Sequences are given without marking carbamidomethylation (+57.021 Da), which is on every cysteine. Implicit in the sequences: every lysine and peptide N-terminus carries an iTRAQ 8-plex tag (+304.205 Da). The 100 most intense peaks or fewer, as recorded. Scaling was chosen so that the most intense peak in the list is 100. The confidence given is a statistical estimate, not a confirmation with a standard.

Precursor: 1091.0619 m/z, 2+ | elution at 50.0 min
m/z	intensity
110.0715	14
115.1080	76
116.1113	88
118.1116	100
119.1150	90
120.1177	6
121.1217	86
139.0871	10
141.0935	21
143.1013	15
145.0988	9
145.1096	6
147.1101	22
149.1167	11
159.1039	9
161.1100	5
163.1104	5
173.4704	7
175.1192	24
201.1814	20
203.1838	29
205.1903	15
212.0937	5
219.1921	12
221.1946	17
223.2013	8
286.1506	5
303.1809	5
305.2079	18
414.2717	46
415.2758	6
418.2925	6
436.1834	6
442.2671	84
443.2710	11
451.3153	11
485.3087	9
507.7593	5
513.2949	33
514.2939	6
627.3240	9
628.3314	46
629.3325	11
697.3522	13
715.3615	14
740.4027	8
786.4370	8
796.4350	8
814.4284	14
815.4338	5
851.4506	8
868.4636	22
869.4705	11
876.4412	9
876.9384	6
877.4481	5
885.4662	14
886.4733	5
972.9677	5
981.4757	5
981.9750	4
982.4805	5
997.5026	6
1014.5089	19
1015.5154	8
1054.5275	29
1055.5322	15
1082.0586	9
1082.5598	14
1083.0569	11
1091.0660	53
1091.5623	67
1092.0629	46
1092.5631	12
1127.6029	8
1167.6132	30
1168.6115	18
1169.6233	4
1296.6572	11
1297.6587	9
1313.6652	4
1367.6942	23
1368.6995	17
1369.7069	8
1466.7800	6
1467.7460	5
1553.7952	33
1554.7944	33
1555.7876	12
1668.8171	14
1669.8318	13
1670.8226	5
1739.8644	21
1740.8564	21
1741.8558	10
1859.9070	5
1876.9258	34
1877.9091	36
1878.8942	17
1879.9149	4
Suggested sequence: HADSVAELGEQID(-18.01)NLQR
P(correct): 0.85
Close rivals: none in contention
Modifications: dehydration on D13 | Formula: C85[13C]7H149N28[15N]O32 | Monoisotopic mass: 2180.1129 Da | Backbone bonds with an ion: 14 of 16 | Measured neutral mass: 2180.109 Da | Order taken from the database: D13-L15
Peak labels:
y1	175.1192
y2	303.1809
y5	627.3240
y6	740.4027
y7	868.4636
y8	997.5026
y9	1054.5275
y10	1167.6132
y11	1296.6572
y12	1367.6942
y13	1466.7800
y14	1553.7952
y15	1668.8171
y16	1739.8644
b1	442.2671
b3	628.3314
b4	715.3615
b5	814.4284
b6	885.4662
b7	1014.5089
b8	1127.6029
b10	1313.6652
y2-NH3	286.1506
y7-NH3	851.4506
b4-H2O	697.3522
b5-H2O	796.4350
a1	414.2717
a2	485.3087
a5	786.4370
precursor-H2O 2+	1082.0586
precursor-NH3 2+	1082.5598
precursor 2+	1091.0660
immonium H	110.0715
tag reporter	115.1080
tag reporter	116.1113
tag reporter	118.1116
tag reporter	119.1150
tag reporter	120.1177
tag reporter	121.1217
a1 M+1	415.2758
b1 M+1	443.2710
b3 M+1	629.3325
b5 M+1	815.4338
y7 M+1	869.4705
b6 M+1	886.4733
b7 M+1	1015.5154
y9 M+1	1055.5322
precursor-NH3 2+ M+1	1083.0569
precursor 2+ M+1	1091.5623
precursor 2+ M+2	1092.0629
precursor 2+ M+3	1092.5631
y10 M+1	1168.6115
y10 M+2	1169.6233
y11 M+1	1297.6587
y12 M+1	1368.6995
y12 M+2	1369.7069
y14 M+1	1554.7944
y14 M+2	1555.7876
y15 M+1	1669.8318
y15 M+2	1670.8226
y16 M+1	1740.8564
y16 M+2	1741.8558

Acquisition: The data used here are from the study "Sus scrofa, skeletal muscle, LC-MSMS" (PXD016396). Sample: Sus scrofa domesticus. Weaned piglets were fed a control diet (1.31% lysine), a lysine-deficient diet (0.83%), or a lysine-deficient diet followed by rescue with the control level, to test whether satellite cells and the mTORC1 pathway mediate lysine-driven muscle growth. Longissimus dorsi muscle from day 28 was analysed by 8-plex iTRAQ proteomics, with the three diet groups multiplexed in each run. Conditions of this sample: run type: fraction series; strain: Duroc x Landrace x Large White crossbred; material: longissimus dorsi skeletal muscle; multiplexed diets: control (1.31% lysine), lysine deficiency (0.83% lysine), lysine rescue, pooled reference; fraction: 10. Protein digestion was performed with trypsin. Mass spectrometer: Orbitrap Fusion. Fragmentation method: HCD.